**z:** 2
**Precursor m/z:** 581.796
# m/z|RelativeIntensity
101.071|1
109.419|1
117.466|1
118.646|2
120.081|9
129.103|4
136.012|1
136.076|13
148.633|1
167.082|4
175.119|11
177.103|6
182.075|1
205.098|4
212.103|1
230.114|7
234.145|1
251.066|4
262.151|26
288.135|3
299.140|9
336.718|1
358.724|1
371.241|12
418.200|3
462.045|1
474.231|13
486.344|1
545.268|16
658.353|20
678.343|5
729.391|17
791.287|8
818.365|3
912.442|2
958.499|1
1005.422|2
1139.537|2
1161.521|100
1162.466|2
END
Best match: GFTQAIAPDSR
Estimated confidence: near certain
Other contenders: none found
Modifications: none; Theoretical neutral mass: 1161.5778 Da; Explained intensity: 39%; Protein: Prostacyclin receptor (Ptgir, P43252); Location: 287-297; Species: Mus musculus; Precursor neutral mass: 1161.577 Da
Annotation: 262.151: y2; 658.353: y6; 729.391: y7; 545.268: y5; 474.231: y4; 175.119: y1; 120.081: F immonium; 177.103: a2; 205.098: b2; 288.135: b3-H2O; 958.499: y9; 101.071: Q immonium

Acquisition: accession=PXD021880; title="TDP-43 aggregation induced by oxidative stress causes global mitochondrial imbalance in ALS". Organism(s): Mus musculus. Peptides were produced with trypsin as the protease. Instrument used: Q Exactive HF. Note that fragments of known charge are reported as if singly charged.